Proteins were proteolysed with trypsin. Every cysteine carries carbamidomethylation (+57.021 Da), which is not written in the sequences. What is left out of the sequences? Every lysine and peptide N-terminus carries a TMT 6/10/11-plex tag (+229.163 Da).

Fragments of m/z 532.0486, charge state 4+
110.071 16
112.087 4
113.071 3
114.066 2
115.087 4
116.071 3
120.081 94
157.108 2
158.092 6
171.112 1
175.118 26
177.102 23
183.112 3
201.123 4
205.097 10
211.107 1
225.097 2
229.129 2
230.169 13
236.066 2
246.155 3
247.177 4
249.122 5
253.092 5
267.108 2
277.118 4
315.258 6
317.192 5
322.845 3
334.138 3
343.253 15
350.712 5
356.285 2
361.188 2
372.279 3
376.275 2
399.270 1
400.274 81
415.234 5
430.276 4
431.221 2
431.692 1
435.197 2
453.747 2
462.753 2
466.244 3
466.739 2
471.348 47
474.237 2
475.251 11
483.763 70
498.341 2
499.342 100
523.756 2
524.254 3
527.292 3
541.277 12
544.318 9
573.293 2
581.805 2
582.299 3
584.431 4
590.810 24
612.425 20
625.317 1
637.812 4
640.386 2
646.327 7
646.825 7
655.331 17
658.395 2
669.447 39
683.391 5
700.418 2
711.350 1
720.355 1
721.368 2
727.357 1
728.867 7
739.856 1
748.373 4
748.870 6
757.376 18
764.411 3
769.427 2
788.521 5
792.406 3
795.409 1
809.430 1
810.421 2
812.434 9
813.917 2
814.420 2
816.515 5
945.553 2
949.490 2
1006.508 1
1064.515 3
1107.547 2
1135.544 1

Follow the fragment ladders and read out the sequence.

The precursor's neutral mass is 2124.165 Da, given m/z 532.0486 and charge 4+.

y ions read from the C-terminal end; the starting point is water plus a proton (19.018):
y1 175.118: +156.100 = R
y2 246.155: +71.037 = A
y3 317.192: +71.037 = A
y4 430.276: +113.084 = L/I
y5 544.318: +114.042 = N
y6 700.418: +156.100 = R
Delta mass, final y ion to intact peptide (MH+): 1424.75 = a gap of unknown composition

b series | from N-terminus | start H+ (1.007):
b1 343.253: +342.246 = L/I with the terminal +229.16
b2 400.274: +57.021 = G
b3 499.342: +99.068 = V
b4 612.425: +113.083 = L/I
b5 669.447: +57.022 = G
b6 816.515: +147.068 = F
b7 945.553: +129.038 = E

b 945.553 plus y 700.418 differs from the neutral mass plus two protons by 480.21 = a gap of unknown composition

So far the sequence reads LGVLGFE{480.21}RNLAAR, with masses in place of the unread parts. Leu and Ile weigh the same, so both are written L.

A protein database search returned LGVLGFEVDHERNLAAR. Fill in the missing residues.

VDHE weighs 480.197, for the gap of 480.21.
The whole peptide comes to 2124.164 Da, against 2124.165 measured.

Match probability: 99%
Matched peaks:
  110.071 imm. H
  112.087 imm. R-NH3
  120.081 imm. F
  157.108 y1-H2O
  158.092 y1-NH3
  171.112 int LG
  175.118 y1
  177.102 int GF-CO
  205.097 int GF
  225.097 int DH-CO
  229.129 y2-NH3
  230.169 cleaved tag
  246.155 y2
  249.122 int FE-CO
  253.092 int DH
  267.108 int HE
  277.118 int FE
  315.258 a1
  317.192 y3
  322.845 y8^3+
  334.138 int GFE
  343.253 b1
  350.712 y6^2+
  361.188 y9^3+
  372.279 a2
  400.274 b2
  415.234 y7^2+
  430.276 y4
  471.348 a3
  475.251 y8-NH3^2+
  483.763 y8^2+
  499.342 b3
  527.292 y5-NH3
  541.277 y9^2+
  544.318 y5
  581.805 y10-H2O^2+
  582.299 y10-NH3^2+
  584.431 a4
  590.810 y10^2+
  612.425 b4
  646.327 y11-H2O^2+
  646.825 y11-H2O^2+ isotope
  655.331 y11^2+
  669.447 b5
  683.391 y6-NH3
  700.418 y6
  720.355 y12-NH3^2+
  728.867 y12^2+
  748.373 y13-H2O^2+
  748.870 y13-NH3^2+
  757.376 y13^2+
  788.521 a6
  812.434 y7-NH3
  813.917 y14^2+
  814.420 y14^2+ isotope
  816.515 b6
  945.553 b7
  949.490 y8-NH3
  1064.515 y9-NH3